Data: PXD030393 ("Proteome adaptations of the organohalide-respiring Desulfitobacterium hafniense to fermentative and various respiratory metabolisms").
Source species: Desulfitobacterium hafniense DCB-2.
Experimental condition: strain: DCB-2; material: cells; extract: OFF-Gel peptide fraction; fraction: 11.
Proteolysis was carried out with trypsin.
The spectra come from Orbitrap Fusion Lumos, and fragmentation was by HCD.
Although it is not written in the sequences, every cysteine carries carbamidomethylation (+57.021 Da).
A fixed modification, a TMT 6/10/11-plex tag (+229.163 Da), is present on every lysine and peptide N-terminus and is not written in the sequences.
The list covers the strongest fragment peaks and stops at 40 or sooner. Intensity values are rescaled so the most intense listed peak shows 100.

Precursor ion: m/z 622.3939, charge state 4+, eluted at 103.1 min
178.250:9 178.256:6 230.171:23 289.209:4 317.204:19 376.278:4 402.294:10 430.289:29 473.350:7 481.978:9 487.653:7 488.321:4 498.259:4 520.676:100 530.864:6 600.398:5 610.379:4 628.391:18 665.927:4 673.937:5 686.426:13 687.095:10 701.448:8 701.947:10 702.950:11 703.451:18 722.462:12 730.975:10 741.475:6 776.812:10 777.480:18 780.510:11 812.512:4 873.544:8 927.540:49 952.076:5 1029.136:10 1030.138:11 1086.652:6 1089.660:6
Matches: {"SLPTIADVPFRDVIKK": "99%"}
Monoisotopic mass: 2485.5241 Da
Precursor mass error: +9.0 ppm
Share of listed intensity explained: 72%
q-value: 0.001
Species: Desulfitobacterium hafniense
Neutral mass: 2485.546 Da
Ion assignments: y1 (376.278), y4^2 (473.350), y5^2 (530.864), y8^2 (730.975), y8^3 (487.653), y9^2 (780.510), y9^3 (520.676), y11^2 (873.544), y14^2 (1029.136), y14^3 (686.426), b1 (317.204), b2 (430.289), b4 (628.391), b5 (741.475), b6 (812.512), b7 (927.540), y6-NH3^2 (600.398), y7-NH3^2 (673.937), y8-NH3^2 (722.462), b4-H2O (610.379), a1 (289.209), a2 (402.294), internal-PTIAD (498.259), whole tag (230.171)